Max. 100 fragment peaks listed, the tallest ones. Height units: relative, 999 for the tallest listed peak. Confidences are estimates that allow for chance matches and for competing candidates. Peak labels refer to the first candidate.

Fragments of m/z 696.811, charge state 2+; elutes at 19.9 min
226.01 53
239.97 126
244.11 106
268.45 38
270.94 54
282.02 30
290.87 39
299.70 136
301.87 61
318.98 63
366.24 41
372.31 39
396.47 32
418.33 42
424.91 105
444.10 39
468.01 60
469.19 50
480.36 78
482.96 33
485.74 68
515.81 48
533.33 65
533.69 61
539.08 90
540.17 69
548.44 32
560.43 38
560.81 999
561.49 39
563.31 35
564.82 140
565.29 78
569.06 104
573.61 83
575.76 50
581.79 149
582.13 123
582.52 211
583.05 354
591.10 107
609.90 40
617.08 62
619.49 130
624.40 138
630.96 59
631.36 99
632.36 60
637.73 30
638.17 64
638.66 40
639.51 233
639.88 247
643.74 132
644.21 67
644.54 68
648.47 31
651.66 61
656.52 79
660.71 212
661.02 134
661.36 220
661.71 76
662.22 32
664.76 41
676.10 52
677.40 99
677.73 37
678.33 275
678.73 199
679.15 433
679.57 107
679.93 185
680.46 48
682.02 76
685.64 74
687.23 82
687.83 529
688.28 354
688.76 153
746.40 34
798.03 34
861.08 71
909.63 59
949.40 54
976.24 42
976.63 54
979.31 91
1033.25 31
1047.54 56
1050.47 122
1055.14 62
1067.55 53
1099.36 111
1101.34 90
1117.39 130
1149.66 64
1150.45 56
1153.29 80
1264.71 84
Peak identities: y4 = 418.33; y5 = 533.33; y9 = 979.31; y10 = 1050.47; y12 = 1264.71; b2 = 244.11; b11 = 1117.39; y6-NH3 = 631.36; b2-H2O = 226.01; b11-H2O = 1099.36; precursor-H2O++ = 687.83
ID: KDVATDDDDAAKE
Estimated probability: 0.99
Molecular formula: C55H89N15O27
Calculated monoisotopic mass: 1391.6052 Da
Share of listed intensity explained: 13%
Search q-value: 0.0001
Order taken from the database: T5-D8, K12-E13

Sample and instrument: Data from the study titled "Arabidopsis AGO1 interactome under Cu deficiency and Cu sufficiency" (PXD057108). The sample was prepared from Arabidopsis thaliana. Experimental condition: strain: Col-0; material: seedlings; time: 12 days growth; extract: Strep-Tactin affinity purification of TST-AGO1 complexes. Digestion enzyme: trypsin. Mass spectrometer: Orbitrap Fusion. Fragmentation method: CID. Expect fragment mass errors of up to 0.5 m/z.